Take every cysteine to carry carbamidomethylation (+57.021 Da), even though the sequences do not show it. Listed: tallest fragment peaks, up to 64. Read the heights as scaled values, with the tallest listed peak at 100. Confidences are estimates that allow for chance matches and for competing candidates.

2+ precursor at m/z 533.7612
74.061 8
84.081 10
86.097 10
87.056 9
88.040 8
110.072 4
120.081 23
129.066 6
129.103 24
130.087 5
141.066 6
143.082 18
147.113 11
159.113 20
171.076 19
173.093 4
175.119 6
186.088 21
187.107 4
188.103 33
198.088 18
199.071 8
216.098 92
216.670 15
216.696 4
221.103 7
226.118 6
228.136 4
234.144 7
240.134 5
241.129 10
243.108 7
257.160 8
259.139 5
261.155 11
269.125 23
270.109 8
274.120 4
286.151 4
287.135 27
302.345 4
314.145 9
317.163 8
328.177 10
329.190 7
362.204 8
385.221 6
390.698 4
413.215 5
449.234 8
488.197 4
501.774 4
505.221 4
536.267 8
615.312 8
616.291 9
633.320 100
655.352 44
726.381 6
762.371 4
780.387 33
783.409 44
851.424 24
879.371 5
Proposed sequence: NTAFPSSTNK, 99%
PTMs: none
Formula: C45H71N13O17
Monoisotopic mass: 1065.5091 Da
Precursor error: -1.2 ppm
Share of listed intensity explained: 60%
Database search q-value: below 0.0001
Measured neutral mass: 1065.508 Da
Order not shown by the fragments: N1-T2
Annotation: y6 633.320; b2 216.098; y7 780.387; a2 188.103; b3 287.135; y1-H2O 129.103; y8 851.424; immonium F 120.081; b3-H2O 269.125; b2-H2O 198.088; y1 147.113; y2 261.155; immonium K-NH3 84.081; y6-NH3 616.291; a1 87.056; immonium T 74.061; y5 536.267; y6^2+ 317.163; b2-NH3 199.071; b3-NH3 270.109; y3 362.204; y4 449.234; y6-H2O 615.312; y1-NH3 130.087; a3 259.139; y7-H2O 762.371; int TA 173.093; y7^2+ 390.698
Likely also present: GGAVGAPQTPGR (2+), giving y1 175.119; b3 186.088; y3 329.190; b6 413.215; y6 655.352; y8 783.409

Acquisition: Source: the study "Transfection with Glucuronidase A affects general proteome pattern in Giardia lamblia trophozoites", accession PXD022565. The sample derives from Giardia duodenalis assemblage B. Experimental condition: strain: WBC6; material: trophozoites; genotype: wild type (untransfected); medium: modified TYI-S-33. The protease used was trypsin. For these measurements the instrument was Q Exactive HF and fragmentation was done by HCD.